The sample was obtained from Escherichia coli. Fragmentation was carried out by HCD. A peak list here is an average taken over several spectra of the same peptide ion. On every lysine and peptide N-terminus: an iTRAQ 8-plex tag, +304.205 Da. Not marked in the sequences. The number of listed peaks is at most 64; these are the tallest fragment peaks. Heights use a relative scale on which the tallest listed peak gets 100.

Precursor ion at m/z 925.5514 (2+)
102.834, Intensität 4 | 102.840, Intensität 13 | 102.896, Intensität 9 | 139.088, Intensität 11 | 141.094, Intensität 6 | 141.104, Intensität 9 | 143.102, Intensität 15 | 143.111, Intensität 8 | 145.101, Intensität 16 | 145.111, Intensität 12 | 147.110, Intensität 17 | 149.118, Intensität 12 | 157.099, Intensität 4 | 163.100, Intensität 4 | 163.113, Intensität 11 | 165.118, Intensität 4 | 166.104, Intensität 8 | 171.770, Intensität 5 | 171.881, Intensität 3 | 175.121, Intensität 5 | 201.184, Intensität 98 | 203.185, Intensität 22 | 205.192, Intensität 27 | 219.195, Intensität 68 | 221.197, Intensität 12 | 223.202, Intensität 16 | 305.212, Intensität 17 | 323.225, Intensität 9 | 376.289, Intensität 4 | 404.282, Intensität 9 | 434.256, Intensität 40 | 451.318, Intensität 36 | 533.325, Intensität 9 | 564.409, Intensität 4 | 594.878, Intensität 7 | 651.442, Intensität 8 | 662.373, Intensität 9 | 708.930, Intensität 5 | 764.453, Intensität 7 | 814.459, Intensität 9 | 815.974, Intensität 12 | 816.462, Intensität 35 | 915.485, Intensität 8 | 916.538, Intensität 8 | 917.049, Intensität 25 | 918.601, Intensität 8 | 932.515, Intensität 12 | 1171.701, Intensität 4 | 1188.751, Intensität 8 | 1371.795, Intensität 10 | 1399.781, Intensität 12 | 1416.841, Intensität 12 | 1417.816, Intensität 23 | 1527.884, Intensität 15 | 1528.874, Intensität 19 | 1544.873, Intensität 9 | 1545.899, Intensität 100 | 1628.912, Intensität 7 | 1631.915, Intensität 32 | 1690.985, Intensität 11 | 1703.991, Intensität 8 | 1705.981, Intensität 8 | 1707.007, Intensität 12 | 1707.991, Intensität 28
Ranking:
1. EVENRPAVSLK | confident
Elemental formula: C67[13C]14H140N22[15N]2O24
Monoisotopic mass: 1849.0883 Da
Matched intensity: 24%
Bond coverage: 7 of 10
Source protein: Uncharacterized protein YjbR (yjbR, P0AF50)
Residues: 41-51
Fragment matches: 305.212 whole tag | 434.256 b1 | 451.318 y1 | 533.325 b2 | 564.409 y2 | 594.878 y8++ | 651.442 y3 | 662.373 b3 | 708.930 y10++ | 915.485 b5-NH3 | 916.538 precursor-H2O++ | 917.049 precursor-NH3++ | 918.601 y6 | 932.515 b5 | 1171.701 y8-NH3 | 1188.751 y8 | 1371.795 a10 | 1399.781 b10 | 1416.841 y10